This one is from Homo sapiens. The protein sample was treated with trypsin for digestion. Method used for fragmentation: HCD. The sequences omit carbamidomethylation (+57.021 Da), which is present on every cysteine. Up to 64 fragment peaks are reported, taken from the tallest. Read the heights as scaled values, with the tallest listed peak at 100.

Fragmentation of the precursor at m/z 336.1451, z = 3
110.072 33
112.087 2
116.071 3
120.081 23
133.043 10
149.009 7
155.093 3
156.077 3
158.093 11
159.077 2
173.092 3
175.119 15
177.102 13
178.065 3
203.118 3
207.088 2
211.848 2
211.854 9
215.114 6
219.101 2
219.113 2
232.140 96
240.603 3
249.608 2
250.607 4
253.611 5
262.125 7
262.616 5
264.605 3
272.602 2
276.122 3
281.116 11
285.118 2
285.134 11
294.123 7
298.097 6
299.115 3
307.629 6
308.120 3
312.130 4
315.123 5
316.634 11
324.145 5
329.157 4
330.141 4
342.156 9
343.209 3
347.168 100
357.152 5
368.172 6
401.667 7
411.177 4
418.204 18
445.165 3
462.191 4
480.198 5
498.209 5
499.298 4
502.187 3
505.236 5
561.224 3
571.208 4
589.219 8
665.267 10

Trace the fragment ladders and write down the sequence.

The precursor has m/z 336.1451 and charge 3+, which gives a neutral mass of 1005.413 Da.

Starting from water plus a proton (19.018), the y series reads from the C-terminus:
y1 175.119: +156.101 = R
y2 232.140: +57.021 = G
y3 347.168: +115.028 = D
y4 418.204: +71.036 = A
y5 505.236: +87.032 = S
y6 665.267: +160.031 = C(+57.02)
Subtracting the last y ion from MH+: 341.15 = an unresolved gap

b series, N-terminal residue first, counted from a proton (1.007):
b? 342.156: +341.149 = an unresolved gap
b? 502.187: +160.031 = C(+57.02)
b? 589.219: +87.032 = S

Putting the steps together: [341.149 Da]CSADGR. This is not a full sequence.

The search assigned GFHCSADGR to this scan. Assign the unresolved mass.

Gap 341.149 -> GFH (341.149)
Total: 1005.409 Da calculated, 1005.413 Da from the precursor.

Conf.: very strong, 99%
Matched peaks:
110.07: imm H
112.09: imm R-NH3
120.08: imm F
133.04: imm C(cam)
158.09: y1-NH3+
159.08: internal SA
175.12: y1+
177.10: a2+
215.11: y2-NH3+
232.14: y2+
285.13: internal FH
298.10: internal HC
324.15: b3-H2O+
329.16: y3-H2O+
330.14: precursor-H2O+++
342.16: b3+
347.17: y3+
401.67: y7++
418.20: y4+
445.17: internal FHC
502.19: b4+
505.24: y5+
561.22: a5+
571.21: b5-H2O+
589.22: b5+
665.27: y6+